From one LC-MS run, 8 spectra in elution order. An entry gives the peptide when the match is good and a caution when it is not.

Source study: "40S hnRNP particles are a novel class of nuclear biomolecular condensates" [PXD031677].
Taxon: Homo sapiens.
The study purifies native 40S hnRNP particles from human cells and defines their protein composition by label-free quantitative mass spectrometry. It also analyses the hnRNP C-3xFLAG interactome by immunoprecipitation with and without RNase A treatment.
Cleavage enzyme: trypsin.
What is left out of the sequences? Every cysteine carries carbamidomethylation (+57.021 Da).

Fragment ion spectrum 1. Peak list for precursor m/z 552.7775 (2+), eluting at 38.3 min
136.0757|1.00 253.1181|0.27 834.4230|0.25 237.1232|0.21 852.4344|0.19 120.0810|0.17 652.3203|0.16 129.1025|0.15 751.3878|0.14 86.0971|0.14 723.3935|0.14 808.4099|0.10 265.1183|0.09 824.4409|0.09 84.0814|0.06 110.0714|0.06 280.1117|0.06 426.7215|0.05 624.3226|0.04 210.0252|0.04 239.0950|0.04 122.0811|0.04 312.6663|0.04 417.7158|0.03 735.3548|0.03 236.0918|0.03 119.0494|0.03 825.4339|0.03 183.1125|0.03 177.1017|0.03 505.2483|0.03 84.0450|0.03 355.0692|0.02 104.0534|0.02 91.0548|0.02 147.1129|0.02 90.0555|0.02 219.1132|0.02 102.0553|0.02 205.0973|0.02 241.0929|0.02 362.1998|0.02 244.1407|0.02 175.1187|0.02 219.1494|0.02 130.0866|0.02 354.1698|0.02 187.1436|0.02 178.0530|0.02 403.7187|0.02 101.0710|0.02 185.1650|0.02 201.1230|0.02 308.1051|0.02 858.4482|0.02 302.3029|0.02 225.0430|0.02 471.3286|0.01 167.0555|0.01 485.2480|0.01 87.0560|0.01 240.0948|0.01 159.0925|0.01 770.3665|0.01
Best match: SRGFGFVTYA (prob. 0.99)
Modified residues: none
Molecular formula: C52H73N13O14
Calculated mass: 1103.5400 Da
Explained intensity: 69%
Measured neutral mass: 1103.540 Da
Peak identities:
| m/z | ion |
|---|---|
| 90.0555 | y1 |
| 253.1181 | y2 |
| 354.1698 | y3 |
| 244.1407 | b2 |
| 505.2483 | b5 |
| 652.3203 | b6 |
| 751.3878 | b7 |
| 852.4344 | b8 |
| 426.7215 | b8^2 |
| 834.4230 | b8-H2O |
| 417.7158 | b8-H2O^2 |
| 624.3226 | a6 |
| 723.3935 | a7 |
| 824.4409 | a8 |
| 177.1017 | int. GF-CO |
| 183.1125 | int. VT-H2O |
| 201.1230 | int. VT |
| 205.0973 | int. GF |
| 237.1232 | int. TY-CO |
| 265.1183 | int. TY |
| 120.0810 | immonium F |
| 136.0757 | immonium Y |

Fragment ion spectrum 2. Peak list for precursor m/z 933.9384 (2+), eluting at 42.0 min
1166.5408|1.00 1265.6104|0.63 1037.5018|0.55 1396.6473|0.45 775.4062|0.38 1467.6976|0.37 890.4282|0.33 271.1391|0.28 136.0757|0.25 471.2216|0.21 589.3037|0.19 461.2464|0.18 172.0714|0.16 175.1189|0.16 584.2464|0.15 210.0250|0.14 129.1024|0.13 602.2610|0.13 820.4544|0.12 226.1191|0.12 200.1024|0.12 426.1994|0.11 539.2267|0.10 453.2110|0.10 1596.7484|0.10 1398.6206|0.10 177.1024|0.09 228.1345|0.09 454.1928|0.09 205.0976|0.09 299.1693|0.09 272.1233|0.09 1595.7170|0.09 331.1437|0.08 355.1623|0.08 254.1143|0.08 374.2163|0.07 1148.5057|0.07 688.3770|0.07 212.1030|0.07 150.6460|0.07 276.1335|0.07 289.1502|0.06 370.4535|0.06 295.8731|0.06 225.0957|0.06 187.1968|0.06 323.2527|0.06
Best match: NGVQ[+0.9840]AMVEFDSVQSAQR (prob. 0.85); N[+0.9840]GVQAMVEFDSVQSAQR (prob. 0.15)
Positional isomers that this scan does not fully resolve.
Modified residues: deamidation on Q4
Molecular formula: C77H123N23O29S
Calculated mass: 1865.8578 Da
Explained intensity: 72%
From protein: Heterogeneous nuclear ribonucleoprotein L (HNRNPL, P14866)
Protein's organism: Homo sapiens
Measured neutral mass: 1865.862 Da
Peak identities for the leading candidate:
| m/z | ion |
|---|---|
| 175.1189 | y1 |
| 374.2163 | y3 |
| 461.2464 | y4 |
| 589.3037 | y5 |
| 688.3770 | y6 |
| 775.4062 | y7 |
| 890.4282 | y8 |
| 1037.5018 | y9 |
| 1166.5408 | y10 |
| 1265.6104 | y11 |
| 1396.6473 | y12 |
| 1467.6976 | y13 |
| 1596.7484 | y14 |
| 172.0714 | b2 |
| 271.1391 | b3 |
| 471.2216 | b5 |
| 602.2610 | b6 |
| 254.1143 | b3-NH3 |
| 453.2110 | b5-H2O |
| 454.1928 | b5-NH3 |
| 584.2464 | b6-H2O |
| 200.1024 | int. AQ |
| 228.1345 | int. VQ |

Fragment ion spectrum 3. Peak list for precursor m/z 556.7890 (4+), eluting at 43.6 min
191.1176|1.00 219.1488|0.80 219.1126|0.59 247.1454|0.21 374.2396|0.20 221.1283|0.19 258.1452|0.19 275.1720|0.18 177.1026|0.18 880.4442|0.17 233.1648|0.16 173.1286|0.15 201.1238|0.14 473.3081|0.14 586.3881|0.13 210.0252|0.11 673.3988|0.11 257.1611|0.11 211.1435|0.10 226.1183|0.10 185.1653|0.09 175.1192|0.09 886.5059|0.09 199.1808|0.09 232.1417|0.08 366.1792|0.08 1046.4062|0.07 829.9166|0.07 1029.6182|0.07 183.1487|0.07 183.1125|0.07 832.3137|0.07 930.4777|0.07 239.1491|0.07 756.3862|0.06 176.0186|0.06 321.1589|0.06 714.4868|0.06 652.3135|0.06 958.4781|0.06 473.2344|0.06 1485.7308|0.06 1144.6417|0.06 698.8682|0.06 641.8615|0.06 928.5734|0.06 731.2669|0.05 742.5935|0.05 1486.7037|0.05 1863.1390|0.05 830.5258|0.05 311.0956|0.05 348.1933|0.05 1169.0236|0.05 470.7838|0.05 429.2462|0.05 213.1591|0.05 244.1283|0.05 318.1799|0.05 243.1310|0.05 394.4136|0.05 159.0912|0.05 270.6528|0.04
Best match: FAFVTFDDHDTVDKIVVQK (prob. 0.99)
Modified residues: none
Molecular formula: C103H154N24O31
Calculated mass: 2223.1212 Da
Explained intensity: 64%
From protein: Heterogeneous nuclear ribonucleoprotein A3 (HNRNPA3, P51991)
Protein's organism: Homo sapiens
Measured neutral mass: 2223.127 Da
Peak identities:
| m/z | ion |
|---|---|
| 275.1720 | y2 |
| 374.2396 | y3 |
| 473.3081 | y4 |
| 586.3881 | y5 |
| 714.4868 | y6 |
| 928.5734 | y8 |
| 1029.6182 | y9 |
| 1144.6417 | y10 |
| 698.8682 | y12^2 |
| 756.3862 | y13^2 |
| 829.9166 | y14^2 |
| 880.4442 | y15^2 |
| 219.1126 | b2 |
| 366.1792 | b3 |
| 257.1611 | y2-H2O |
| 258.1452 | y2-NH3 |
| 191.1176 | a2 |
| 173.1286 | int. VT-CO |
| 183.1125 | int. VT-H2O |
| 185.1653 | int. IV-CO |
| 201.1238 | int. VT |
| 213.1591 | int. IV |
| 219.1488 | int. FV-CO |
| 244.1283 | int. DK |
| 247.1454 | int. FV |
| 318.1799 | int. AFV |
| 348.1933 | int. FVT |

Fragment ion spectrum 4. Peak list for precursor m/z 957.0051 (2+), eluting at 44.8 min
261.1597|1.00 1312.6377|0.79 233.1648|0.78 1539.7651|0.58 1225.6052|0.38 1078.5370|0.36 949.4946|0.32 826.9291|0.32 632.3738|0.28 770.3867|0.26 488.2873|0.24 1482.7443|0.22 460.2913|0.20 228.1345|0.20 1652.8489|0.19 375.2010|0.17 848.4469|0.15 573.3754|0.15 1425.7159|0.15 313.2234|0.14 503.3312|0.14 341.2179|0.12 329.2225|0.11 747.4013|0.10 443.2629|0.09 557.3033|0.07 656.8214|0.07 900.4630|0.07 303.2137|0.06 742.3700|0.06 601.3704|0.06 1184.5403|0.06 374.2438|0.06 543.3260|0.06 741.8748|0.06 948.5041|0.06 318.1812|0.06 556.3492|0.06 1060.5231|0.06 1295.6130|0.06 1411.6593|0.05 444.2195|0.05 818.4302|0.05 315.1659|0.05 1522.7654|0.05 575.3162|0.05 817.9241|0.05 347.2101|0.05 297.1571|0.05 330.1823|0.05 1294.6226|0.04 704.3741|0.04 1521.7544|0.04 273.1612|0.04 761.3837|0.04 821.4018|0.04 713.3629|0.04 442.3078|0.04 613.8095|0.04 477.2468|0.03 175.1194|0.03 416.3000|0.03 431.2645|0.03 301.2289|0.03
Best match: unidentified
Measured neutral mass: 1911.996 Da

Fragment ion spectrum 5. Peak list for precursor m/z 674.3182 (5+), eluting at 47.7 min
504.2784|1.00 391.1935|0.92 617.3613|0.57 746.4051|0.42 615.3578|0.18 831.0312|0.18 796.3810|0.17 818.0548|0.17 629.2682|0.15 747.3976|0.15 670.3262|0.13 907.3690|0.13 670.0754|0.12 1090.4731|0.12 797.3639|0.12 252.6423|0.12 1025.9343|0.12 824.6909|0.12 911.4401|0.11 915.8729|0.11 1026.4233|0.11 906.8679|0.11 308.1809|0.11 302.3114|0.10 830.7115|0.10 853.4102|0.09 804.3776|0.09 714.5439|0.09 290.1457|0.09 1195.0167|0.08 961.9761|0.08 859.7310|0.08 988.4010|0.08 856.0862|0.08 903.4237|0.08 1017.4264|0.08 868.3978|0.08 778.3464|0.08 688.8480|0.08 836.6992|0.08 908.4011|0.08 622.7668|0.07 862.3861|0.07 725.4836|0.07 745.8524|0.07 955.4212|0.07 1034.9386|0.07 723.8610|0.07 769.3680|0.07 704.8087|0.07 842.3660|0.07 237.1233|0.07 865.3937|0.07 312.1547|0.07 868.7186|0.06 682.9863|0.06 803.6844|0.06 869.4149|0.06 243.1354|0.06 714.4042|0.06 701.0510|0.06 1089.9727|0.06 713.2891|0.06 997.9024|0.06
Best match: unknown
Measured neutral mass: 3366.555 Da

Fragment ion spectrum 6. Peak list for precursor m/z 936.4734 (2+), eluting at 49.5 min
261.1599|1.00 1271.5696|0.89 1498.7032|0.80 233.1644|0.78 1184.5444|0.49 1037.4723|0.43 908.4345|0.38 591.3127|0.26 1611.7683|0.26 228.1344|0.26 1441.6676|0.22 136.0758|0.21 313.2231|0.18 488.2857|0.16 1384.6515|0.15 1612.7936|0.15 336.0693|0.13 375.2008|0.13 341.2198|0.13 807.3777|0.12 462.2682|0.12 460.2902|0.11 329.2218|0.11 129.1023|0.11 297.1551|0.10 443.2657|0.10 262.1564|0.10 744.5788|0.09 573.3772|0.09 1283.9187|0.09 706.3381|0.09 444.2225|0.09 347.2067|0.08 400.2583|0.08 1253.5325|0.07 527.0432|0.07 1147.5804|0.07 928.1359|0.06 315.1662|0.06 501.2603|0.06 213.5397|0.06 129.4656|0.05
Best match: LFIGGLSFETTDESLRS (prob. 0.99)
Modified residues: none
Molecular formula: C83H130N20O29
Calculated mass: 1870.9313 Da
Explained intensity: 76%
Measured neutral mass: 1870.932 Da
Peak identities:
| m/z | ion |
|---|---|
| 462.2682 | y4 |
| 591.3127 | y5 |
| 706.3381 | y6 |
| 807.3777 | y7 |
| 908.4345 | y8 |
| 1037.4723 | y9 |
| 1184.5444 | y10 |
| 1271.5696 | y11 |
| 1384.6515 | y12 |
| 1441.6676 | y13 |
| 1498.7032 | y14 |
| 1611.7683 | y15 |
| 261.1599 | b2 |
| 488.2857 | b5 |
| 233.1644 | a2 |
| 460.2902 | a5 |
| 228.1344 | int. IGG |
| 315.1662 | int. GGLS |
| 341.2198 | int. IGGL |
| 375.2008 | int. FIGG |

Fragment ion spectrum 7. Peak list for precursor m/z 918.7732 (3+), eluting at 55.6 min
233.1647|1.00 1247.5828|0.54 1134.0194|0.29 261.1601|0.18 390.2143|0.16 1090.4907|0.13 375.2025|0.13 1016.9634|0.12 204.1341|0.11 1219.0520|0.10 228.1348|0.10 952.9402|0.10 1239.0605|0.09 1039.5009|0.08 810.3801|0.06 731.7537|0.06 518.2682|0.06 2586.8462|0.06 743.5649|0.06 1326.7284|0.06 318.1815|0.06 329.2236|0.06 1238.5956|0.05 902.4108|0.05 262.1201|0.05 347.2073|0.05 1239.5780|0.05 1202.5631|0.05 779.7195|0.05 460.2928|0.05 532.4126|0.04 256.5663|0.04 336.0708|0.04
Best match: FIGGLSFETTEESLRNYYEQWGK (prob. 0.90)
Modified residues: none
Molecular formula: C126H180N30O40
Calculated mass: 2753.2973 Da
Explained intensity: 77%
From protein: Heterogeneous nuclear ribonucleoproteins A2/B1 (HNRNPA2B1, P22626)
Protein's organism: Homo sapiens
Measured neutral mass: 2753.298 Da
Peak identities:
| m/z | ion |
|---|---|
| 204.1341 | y2 |
| 390.2143 | y3 |
| 518.2682 | y4 |
| 810.3801 | y6 |
| 1016.9634 | y16^2 |
| 1090.4907 | y17^2 |
| 1134.0194 | y18^2 |
| 1219.0520 | y20^2 |
| 1247.5828 | y21^2 |
| 261.1601 | b2 |
| 318.1815 | b3 |
| 375.2025 | b4 |
| 1239.0605 | y21-NH3^2 |
| 233.1647 | a2 |
| 347.2073 | a4 |
| 228.1348 | int. IGG |

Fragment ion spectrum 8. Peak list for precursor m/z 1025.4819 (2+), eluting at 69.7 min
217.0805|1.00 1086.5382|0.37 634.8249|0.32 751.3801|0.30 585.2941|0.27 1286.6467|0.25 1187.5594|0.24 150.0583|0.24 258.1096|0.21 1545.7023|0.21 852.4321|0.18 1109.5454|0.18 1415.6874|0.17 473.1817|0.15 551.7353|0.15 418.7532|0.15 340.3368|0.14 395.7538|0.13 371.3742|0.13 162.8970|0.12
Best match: SRGFGFVTYATVEEVDAAM (prob. 0.90)
Modified residues: none
Molecular formula: C91H136N22O30S
Calculated mass: 2048.9513 Da
Explained intensity: 51%
Measured neutral mass: 2048.949 Da
Peak identities:
| m/z | ion |
|---|---|
| 150.0583 | y1 |
| 1545.7023 | y14 |
| 751.3801 | b7 |
| 852.4321 | b8 |
| 1086.5382 | b10 |
| 1286.6467 | b12 |
| 1415.6874 | b13 |
| 585.2941 | b11-H2O^2 |
| 634.8249 | b12-H2O^2 |
| 258.1096 | int. DAA |